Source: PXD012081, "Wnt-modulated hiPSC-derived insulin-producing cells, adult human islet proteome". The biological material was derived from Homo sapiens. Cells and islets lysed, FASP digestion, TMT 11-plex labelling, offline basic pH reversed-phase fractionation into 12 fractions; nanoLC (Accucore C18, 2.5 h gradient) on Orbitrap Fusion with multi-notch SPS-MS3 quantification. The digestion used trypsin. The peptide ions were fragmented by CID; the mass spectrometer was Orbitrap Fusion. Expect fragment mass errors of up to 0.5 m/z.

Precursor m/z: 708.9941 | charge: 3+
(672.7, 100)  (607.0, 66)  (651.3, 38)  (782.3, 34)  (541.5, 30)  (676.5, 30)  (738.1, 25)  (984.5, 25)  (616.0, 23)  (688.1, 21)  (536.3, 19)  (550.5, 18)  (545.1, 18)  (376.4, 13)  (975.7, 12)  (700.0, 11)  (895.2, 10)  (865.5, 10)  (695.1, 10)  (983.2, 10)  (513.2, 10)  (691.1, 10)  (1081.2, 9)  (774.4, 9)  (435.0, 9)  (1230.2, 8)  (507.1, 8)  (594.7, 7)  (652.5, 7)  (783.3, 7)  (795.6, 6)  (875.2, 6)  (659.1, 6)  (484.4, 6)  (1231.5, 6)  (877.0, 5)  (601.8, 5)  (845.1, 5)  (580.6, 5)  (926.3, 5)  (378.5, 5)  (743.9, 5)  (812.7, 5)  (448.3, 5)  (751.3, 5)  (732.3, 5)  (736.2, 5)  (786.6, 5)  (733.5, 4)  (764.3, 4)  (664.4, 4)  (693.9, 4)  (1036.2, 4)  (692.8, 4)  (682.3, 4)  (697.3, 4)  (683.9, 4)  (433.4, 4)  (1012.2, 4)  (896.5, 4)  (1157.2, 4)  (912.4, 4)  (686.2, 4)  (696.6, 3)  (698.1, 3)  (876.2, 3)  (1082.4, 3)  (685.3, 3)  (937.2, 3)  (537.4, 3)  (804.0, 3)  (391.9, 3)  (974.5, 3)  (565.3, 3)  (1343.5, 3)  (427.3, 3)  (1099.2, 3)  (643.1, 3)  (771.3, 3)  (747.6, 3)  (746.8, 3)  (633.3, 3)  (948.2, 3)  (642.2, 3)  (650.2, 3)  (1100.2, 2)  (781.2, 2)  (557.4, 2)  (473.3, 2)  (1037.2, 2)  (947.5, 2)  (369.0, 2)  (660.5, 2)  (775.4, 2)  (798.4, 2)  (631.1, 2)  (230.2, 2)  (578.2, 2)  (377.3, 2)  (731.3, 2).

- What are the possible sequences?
  [+229.1629]-M[+15.9949]AC[+57.0215]GAEFSMIMDC[+57.0215]K[+229.1629] (confident, 99%)

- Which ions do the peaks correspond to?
  y1	376.4
y2	536.3
y3	651.3
y4	782.3
y5	895.2
y7(2+)	557.4
y9(2+)	695.1
b6	865.5
b7(2+)	507.1
b8(2+)	550.5
b9(2+)	616.0
b10	1343.5
b10(2+)	672.7
b11(2+)	738.1
y3-H2O	633.3
b8-H2O(2+)	541.5
b9-H2O(2+)	607.0
y2 13C	537.4
y4 13C	783.3